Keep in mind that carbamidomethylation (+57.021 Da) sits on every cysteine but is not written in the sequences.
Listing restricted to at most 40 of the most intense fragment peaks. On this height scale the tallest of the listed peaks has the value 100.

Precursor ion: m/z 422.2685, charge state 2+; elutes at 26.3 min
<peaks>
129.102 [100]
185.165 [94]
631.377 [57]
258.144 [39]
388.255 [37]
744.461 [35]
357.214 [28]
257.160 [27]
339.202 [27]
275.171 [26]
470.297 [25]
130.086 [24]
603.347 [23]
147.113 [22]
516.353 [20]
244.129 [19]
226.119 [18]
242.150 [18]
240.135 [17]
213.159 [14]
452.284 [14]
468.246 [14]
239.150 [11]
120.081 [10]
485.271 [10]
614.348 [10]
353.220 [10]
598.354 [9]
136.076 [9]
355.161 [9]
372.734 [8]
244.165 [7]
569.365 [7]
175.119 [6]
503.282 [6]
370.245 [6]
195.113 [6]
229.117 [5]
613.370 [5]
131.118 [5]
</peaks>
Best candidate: VLDKLQK (confident)
Mods: none
Error: -0.1 ppm
Matched intensity: 76%
Source protein: Pyruvate, phosphate dikinase (TDE_0844, Q73PF5)
Taxon: Treponema denticola
Residues whose order the peaks leave open: none
Peak assignments: y1 (147.113) | y2 (275.171) | y3 (388.255) | y4 (516.353) | y5 (631.377) | y6 (744.461) | y6(2+) (372.734) | b2 (213.159) | b5 (569.365) | y1-H2O (129.102) | y1-NH3 (130.086) | y2-H2O (257.160) | y2-NH3 (258.144) | y3-H2O (370.245) | y5-H2O (613.370) | y5-NH3 (614.348) | a2 (185.165) | internal-LD (229.117) | internal-LQ (242.150) | internal-DK (244.129) | internal-LDK (357.214) | internal-LDKL (470.297) | internal-DKLQ (485.271)

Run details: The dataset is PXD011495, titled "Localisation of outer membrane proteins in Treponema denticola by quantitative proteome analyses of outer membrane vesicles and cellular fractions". In terms of species, the sample is from Treponema denticola ATCC 35405. Sample conditions: strain: ATCC 35405. For digestion, trypsin was used. What were the spectra measured on? Q Exactive.